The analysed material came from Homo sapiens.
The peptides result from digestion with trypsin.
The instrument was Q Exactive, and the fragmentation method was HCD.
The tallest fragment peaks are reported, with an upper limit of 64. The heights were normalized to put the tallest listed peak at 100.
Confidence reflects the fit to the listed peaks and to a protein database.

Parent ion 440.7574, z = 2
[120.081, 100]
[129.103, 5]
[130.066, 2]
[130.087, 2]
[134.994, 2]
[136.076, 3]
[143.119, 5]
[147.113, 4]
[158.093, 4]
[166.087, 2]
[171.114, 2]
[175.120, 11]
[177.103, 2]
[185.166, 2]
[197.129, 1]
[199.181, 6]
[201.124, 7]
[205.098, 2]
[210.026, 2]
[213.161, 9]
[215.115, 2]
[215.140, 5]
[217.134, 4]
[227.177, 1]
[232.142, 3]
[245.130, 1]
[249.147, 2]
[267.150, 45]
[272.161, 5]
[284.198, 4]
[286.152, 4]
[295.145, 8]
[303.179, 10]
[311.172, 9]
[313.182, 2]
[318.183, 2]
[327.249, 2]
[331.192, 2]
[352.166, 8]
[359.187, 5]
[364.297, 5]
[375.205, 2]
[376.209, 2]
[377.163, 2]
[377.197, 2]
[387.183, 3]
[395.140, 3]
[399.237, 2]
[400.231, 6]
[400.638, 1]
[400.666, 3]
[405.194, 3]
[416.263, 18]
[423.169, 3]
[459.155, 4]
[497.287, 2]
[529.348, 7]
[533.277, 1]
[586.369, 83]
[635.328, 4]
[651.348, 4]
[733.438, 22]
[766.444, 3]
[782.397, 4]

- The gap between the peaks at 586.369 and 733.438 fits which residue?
  The separation is 147.069, consistent with phenylalanine (F) at residue mass 147.068.

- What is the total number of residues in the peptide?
  A total of 8 residues.

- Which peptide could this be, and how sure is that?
  1. FFGLLAGR 0.99

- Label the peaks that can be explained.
  y1 = 175.120, y2 = 232.142, y3 = 303.179, y4 = 416.263, y5 = 529.348, y6 = 586.369, y7 = 733.438, b2 = 295.145, b3 = 352.166, y1-NH3 = 158.093, y2-NH3 = 215.115, y3-NH3 = 286.152, y4-NH3 = 399.237, a2 = 267.150, int(GL-CO) = 143.119, int(GL) = 171.114, int(FG-CO) = 177.103, int(LL-CO) = 199.181, int(FG) = 205.098, int(LL) = 227.177, int(GLL) = 284.198, int(FGL) = 318.183, imm(F) = 120.081

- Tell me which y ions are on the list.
  y1, y2, y3, y4, y5, y6 and y7.

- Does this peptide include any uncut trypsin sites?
  Missed cleavages: none.